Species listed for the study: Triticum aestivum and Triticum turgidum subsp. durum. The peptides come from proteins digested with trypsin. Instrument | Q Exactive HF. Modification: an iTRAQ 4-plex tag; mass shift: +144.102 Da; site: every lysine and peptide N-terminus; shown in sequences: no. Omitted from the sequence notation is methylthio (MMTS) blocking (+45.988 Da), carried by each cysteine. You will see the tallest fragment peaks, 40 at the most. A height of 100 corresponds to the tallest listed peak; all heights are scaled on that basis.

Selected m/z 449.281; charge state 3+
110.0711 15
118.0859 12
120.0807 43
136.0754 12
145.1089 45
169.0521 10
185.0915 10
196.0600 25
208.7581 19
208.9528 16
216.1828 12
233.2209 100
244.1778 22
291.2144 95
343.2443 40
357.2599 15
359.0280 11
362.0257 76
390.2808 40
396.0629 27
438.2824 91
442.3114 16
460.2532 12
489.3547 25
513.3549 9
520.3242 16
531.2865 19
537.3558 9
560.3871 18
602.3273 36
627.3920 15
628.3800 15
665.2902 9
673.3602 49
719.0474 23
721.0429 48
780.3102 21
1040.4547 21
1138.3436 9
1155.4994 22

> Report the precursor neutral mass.
First m/z − 1.00728, then × 3: 1344.821 Da.

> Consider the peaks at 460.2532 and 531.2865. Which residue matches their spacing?
That is a gap of 71.0333, so it matches alanine (A) (residue mass 71.0371).

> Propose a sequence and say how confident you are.
VTDAAALAVVK
Confidence: very strong
Not ruled out: n/a

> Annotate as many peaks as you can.
291.2144 y1+, 673.3602 b6+, 145.1089 whole tag, 390.2808 y2+, 602.3273 b5+, 489.3547 y3+, 244.1778 b1+, 531.2865 b4+, 560.3871 y4+, 216.1828 a1+, 460.2532 b3+

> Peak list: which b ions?
b1, b3, b4, b5 and b6.

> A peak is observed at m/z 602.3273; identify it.
You are looking at b5+ at m/z 602.3273, which corresponds to the first 5 residues (VTDAA), charge 1+.

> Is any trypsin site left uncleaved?
No missed cleavages.